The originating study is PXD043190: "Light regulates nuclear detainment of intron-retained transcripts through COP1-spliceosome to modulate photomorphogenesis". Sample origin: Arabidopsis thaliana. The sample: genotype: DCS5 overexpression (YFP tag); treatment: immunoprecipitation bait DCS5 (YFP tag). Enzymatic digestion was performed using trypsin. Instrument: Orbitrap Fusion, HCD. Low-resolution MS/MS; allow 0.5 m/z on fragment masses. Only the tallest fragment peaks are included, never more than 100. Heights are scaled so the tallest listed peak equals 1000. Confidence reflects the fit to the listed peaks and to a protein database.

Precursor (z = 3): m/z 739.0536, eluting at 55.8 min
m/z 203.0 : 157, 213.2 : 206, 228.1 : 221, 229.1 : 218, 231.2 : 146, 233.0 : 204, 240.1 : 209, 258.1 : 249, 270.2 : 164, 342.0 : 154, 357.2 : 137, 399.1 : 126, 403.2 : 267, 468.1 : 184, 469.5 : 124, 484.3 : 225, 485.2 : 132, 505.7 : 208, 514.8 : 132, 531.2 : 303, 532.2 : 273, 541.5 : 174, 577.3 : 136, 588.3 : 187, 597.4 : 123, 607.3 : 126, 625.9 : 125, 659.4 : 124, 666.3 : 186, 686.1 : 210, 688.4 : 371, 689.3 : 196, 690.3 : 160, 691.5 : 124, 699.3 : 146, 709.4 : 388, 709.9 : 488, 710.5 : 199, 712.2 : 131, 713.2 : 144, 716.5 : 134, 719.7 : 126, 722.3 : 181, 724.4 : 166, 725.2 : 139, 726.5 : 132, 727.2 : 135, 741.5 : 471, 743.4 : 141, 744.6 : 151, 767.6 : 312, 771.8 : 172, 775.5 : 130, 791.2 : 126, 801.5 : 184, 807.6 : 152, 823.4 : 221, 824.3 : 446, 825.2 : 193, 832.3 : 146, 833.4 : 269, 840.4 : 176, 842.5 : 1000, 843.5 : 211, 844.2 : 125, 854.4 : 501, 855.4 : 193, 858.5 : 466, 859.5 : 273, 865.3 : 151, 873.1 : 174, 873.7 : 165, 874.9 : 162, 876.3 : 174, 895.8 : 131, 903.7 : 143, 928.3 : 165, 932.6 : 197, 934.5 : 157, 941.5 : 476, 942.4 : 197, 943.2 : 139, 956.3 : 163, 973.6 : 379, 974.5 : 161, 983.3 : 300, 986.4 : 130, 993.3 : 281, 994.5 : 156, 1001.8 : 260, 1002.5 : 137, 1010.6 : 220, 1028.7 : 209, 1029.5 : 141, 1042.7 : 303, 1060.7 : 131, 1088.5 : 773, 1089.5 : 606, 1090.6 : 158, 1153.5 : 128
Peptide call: TGDEKPITVSVDDGIRPTTTL, probability 0.99
PTMs: none
Elemental formula: C94H159N25O36
Monoisotopic mass: 2214.1380 Da
Precursor error: +0.5 ppm
Matched intensity: 30%
Cleavages seen: 10 of 20
Species: Arabidopsis thaliana
Peptide ends: one end was not made by the enzyme
Peak annotations:
- 403.2: b4
- 514.8: b10²⁺
- 531.2: b5
- 688.4: y6
- 689.3: y6+i
- 724.4: b7-NH3
- 741.5: b7
- 801.5: y7
- 842.5: b16²⁺ or b8
- 858.5: y8
- 859.5: y8+i
- 941.5: b9 or b18²⁺
- 973.6: y9
- 974.5: y9+i
- 1042.7: b20²⁺
- 1088.5: y10
- 1089.5: y10+i